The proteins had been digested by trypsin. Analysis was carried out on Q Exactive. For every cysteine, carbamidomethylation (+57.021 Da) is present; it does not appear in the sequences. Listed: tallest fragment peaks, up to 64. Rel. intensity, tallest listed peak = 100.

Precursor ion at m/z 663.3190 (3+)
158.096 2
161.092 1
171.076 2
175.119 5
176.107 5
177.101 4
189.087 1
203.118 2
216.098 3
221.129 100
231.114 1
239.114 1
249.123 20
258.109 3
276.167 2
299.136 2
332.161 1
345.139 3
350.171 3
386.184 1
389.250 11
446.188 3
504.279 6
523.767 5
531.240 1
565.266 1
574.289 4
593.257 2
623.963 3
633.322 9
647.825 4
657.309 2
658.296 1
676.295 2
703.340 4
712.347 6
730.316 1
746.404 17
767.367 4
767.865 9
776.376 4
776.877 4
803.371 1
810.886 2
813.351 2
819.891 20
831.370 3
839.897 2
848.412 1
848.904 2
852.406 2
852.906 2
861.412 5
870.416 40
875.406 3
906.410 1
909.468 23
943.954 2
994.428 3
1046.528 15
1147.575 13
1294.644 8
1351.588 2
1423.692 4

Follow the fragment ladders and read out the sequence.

Precursor (3+) at m/z 663.3190: neutral mass 1986.935 Da.

y series from the C-terminal end, starting value H2O + H+ (19.018):
y1 175.119: +156.101 = R
y2 276.167: +101.048 = T
y3 389.250: +113.083 = L/I
y4 504.279: +115.029 = D
y5 633.322: +129.043 = E
y6 746.404: +113.082 = L/I
y7 909.468: +163.064 = Y
y8 1046.528: +137.060 = H
y9 1147.575: +101.047 = T
y10 1294.644: +147.069 = F
y11 1423.692: +129.048 = E
Step from the last y ion to MH+: 564.25 = a gap, left open

b series | from N-terminus | start H+ (1.007):
b2 249.123: +248.116 = perhaps F + T (order unknown)
b3 350.171: +101.048 = T
b5 565.266: +215.095 = perhaps N + T, or Q + S (order unknown)

That gives [gap 248.116]T[gap 215.095]EFTHYLEDLTR; these steps do not settle the rest. Leu and Ile weigh the same, so both are written L.

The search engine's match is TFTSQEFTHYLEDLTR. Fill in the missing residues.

- TF: calculated 248.116, observed 248.116
- SQ: calculated 215.091, observed 215.095
Peptide mass: 1986.932 Da (calculated).

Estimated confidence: very high, 99%
Assigned peaks: TS-CO internal at 161.092; TS-H2O internal at 171.076; y1 at 175.119; TS internal at 189.087; SQ internal at 216.098; a2 at 221.129; b2-H2O at 231.114; TH internal at 239.114; b2 at 249.123; QE internal at 258.109; y2 at 276.167; b3-H2O at 332.161; SQE internal at 345.139; b3 at 350.171; FTH internal at 386.184; y3 at 389.250; TSQE internal at 446.188; y4 at 504.279; y8^2 at 523.767; b9-H2O^2 at 531.240; b5 at 565.266; y9^2 at 574.289; y5 at 633.322; y10^2 at 647.825; parent-H2O^3 at 657.309; b6-H2O at 676.295; y11-H2O^2 at 703.340; y11^2 at 712.347; y6 at 746.404; y12-H2O^2 at 767.367; y12-NH3^2 at 767.865; y12^2 at 776.376; y12^2 M+1 at 776.877; y13-H2O^2 at 810.886; y13^2 at 819.891; y14-H2O^2 at 861.412; y14^2 at 870.416; y7 at 909.468; y15^2 at 943.954; y8 at 1046.528; y9 at 1147.575; y10 at 1294.644; y11 at 1423.692